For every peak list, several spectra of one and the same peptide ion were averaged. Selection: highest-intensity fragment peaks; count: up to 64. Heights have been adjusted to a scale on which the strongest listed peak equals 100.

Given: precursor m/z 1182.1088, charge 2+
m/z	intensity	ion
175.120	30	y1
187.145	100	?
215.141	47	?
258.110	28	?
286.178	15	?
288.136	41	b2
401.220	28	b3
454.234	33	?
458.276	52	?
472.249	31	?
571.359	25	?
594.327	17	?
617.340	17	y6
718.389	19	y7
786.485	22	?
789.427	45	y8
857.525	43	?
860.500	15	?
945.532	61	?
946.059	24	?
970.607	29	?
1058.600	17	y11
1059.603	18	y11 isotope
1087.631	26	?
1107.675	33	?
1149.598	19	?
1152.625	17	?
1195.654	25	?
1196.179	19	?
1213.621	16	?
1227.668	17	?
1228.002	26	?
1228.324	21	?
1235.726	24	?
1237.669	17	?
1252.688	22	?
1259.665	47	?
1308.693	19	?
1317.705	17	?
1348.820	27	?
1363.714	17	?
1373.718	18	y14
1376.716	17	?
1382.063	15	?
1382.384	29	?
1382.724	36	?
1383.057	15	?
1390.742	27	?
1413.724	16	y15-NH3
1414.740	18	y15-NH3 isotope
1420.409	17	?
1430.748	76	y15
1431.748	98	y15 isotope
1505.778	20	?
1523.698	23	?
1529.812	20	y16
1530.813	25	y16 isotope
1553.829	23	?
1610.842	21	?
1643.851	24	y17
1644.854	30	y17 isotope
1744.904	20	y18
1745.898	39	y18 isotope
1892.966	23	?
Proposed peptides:
#1 TWLAFTNVGNSNLGVATSGQGIR (confidence 0.99)
Calculated monoisotopic mass: 2362.2030 Da | Bond coverage: 12 of 22

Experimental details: Sample origin: Escherichia coli. The experiment used HCD for fragmentation.